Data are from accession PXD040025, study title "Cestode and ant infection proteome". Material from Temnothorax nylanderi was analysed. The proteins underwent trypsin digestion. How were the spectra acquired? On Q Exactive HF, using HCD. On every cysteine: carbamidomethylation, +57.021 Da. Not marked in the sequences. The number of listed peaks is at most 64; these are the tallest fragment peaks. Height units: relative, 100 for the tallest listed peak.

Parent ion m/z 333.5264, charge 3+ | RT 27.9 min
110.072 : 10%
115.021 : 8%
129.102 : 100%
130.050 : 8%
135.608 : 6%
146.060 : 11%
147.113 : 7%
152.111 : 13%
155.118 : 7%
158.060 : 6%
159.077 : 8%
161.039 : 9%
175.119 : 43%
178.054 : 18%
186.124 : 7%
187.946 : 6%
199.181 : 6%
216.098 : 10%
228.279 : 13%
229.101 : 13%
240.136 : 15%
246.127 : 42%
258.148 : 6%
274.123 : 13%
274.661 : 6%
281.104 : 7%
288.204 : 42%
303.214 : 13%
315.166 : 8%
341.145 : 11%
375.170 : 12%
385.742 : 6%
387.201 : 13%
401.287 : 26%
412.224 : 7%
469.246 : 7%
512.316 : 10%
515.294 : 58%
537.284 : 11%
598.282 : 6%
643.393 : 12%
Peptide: KEPGGEIIR 0.50 / KEPGGELIR 0.50
Ions assigned, taking the likeliest candidate: 175.119 is y1, 288.204 is y2, 401.287 is y3, 258.148 is b2, 412.224 is b4, 469.246 is b5, 598.282 is b6, 512.316 is y4-H2O, 240.136 is b2-H2O, 341.145 is internal-EPGG